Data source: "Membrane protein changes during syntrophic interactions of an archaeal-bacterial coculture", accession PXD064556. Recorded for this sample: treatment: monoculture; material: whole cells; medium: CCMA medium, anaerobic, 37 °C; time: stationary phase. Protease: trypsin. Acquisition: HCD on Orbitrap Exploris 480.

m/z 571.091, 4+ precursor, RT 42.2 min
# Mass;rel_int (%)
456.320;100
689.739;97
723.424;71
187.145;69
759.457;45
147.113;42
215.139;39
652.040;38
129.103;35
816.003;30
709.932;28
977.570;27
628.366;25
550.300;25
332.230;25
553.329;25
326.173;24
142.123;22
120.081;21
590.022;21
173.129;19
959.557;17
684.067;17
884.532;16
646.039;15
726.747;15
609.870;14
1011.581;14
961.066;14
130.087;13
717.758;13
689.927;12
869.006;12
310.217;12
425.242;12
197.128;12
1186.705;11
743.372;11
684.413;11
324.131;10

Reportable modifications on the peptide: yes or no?
Yes, it has deamidation on N17.

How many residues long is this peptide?
It contains 20 residues.

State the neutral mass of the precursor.
2280.335 Da. Working: subtract the proton mass 1.00728 from the m/z, then multiply by 4.

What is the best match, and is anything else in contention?
  LTIADHLVSLLFIERLN(+0.98)GKK - probable, 95%

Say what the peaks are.
147.113 [y1]; 332.230 [y3]; 553.329 [y9++]; 609.870 [y10++]; 709.932 [y12++]; 759.457 [y13++]; 816.003 [y14++]; 884.532 [y15++]; 590.022 [y15+++]; 628.366 [y16+++]; 977.570 [y17++]; 652.040 [y17+++]; 689.739 [y18+++]; 723.424 [y19+++]; 215.139 [b2]; 326.173 [b6++]; 129.103 [y1-H2O]; 130.087 [y1-NH3]; 197.128 [b2-H2O]; 310.217 [b3-H2O]; 187.145 [a2]; 324.131 [int. ADH]; 120.081 [imm(F)]

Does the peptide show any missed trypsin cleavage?
2 altogether: after R15 and K19.

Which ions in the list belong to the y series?
y1, y3, y9, y10, y12, y13, y14, y15, y16, y17, y18 and y19.

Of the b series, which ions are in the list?
b2 and b6.

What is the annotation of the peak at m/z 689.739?
Ion: y18+++. m/z: 689.739. Corresponds to the last 18 residues (IADHLVSLLFIERLNGKK), charge 3+.